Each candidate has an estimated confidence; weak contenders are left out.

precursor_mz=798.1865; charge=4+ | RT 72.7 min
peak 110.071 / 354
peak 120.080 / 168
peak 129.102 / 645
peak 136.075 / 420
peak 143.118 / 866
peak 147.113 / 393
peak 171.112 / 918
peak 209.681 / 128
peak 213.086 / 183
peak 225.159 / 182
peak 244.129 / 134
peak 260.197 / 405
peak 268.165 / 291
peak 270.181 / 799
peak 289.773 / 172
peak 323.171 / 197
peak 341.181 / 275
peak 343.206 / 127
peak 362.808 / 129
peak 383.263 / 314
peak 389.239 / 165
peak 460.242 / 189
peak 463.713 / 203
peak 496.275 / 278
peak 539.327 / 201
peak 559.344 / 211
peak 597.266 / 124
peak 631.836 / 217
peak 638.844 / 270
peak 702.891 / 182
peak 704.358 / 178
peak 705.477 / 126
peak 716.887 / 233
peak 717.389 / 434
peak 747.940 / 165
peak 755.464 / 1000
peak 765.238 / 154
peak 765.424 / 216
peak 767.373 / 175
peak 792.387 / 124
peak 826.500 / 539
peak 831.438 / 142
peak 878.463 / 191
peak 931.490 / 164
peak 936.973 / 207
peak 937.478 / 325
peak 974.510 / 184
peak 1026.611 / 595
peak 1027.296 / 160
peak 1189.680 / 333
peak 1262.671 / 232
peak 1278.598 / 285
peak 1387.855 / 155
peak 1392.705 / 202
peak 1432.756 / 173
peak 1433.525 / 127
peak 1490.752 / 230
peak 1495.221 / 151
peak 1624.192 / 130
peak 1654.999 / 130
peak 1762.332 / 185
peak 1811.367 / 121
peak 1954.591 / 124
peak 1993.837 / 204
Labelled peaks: 147.113 (y_1); 260.197 (y_2); 389.239 (y_3); 559.344 (y_5); 755.464 (y_7); 826.500 (y_8); 1026.611 (y_10); 1189.680 (y_11); 171.112 (b_2); 270.181 (b_3); 383.263 (b_4); 638.844 (b_12++); 1432.756 (b_14); 716.887 (b_14++); 765.424 (b_15++); 936.973 (b_18++); 129.102 (y_1-H2O); 143.118 (a_2); 213.086 (int PD); 244.129 (int DK); 268.165 (int APV); 341.181 (int PDK); 496.275 (int PVAVE); 597.266 (int PDGVPM); 704.358 (int PDKYSL); 110.071 (H immonium); 136.075 (Y immonium); 937.478 (b_18++ iso1)
Matches: {"AVVLMSHLGRPDGVPMPDKYSLAPVAVELK": 0.99}
Modifications: none | Molecular formula: C144H237N37O40S2 | Theoretical neutral mass: 3188.7090 Da | Backbone bonds with an ion: 15 of 29 | From protein: Phosphoglycerate kinase 2 (PGK2, P07205) | Protein positions: 57-86 | Neutral mass: 3188.717 Da

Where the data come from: Taxon: Homo sapiens. The sample: clinical group: histologically normal; time: adult; material: ovary; extract: SDS-PAGE gel protein fractionation; method: gel fractionation, LTQ Orbitrap Elite; fraction: 16. Protein digestion was performed with trypsin. Note that fragmentation was by HCD.